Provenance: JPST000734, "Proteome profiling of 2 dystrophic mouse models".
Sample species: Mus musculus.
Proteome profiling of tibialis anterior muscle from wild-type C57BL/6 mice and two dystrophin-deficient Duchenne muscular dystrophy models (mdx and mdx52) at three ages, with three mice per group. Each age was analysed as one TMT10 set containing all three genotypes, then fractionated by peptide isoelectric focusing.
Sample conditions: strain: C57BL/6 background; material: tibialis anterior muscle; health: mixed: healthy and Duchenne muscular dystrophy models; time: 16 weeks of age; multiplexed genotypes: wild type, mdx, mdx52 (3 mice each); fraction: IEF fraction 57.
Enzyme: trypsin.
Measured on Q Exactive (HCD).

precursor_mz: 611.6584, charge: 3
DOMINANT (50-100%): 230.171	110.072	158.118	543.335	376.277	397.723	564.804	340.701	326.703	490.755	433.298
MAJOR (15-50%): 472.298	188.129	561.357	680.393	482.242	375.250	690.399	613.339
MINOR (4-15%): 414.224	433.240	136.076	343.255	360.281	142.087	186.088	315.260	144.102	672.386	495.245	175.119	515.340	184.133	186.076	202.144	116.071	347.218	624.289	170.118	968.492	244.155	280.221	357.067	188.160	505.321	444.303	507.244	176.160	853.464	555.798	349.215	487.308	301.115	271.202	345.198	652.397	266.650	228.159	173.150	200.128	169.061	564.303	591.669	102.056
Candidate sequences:
1. (+229.16)-IEAHNADYEQGK(+229.16) | 99%
Formula: C74[13C]8H127N19[15N]2O26 | Theoretical neutral mass: 1831.9470 Da | Bonds covered: 11 of 11 | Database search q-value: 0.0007 | Protein match: Protein CTLA-2-alpha (Ctla2a, P12399)
Peak annotations: 102.056: immonium E, 110.072: immonium H, 136.076: immonium Y, 186.088: internal NA, 230.171: cleaved tag, 301.115: internal NAD, 315.260: a_1, 340.701: b_4^2+, 343.255: b_1, 376.277: y_1, 397.723: b_5^2+, 433.240: b_6^2+, 433.298: y_2, 444.303: a_2, 472.298: b_2, 482.242: b_7-17^2+, 490.755: b_7^2+, 515.340: a_3, 543.335: b_3, 561.357: y_3, 652.397: a_4, 672.386: y_4-18, 680.393: b_4, 690.399: y_4, 853.464: y_5, 968.492: y_6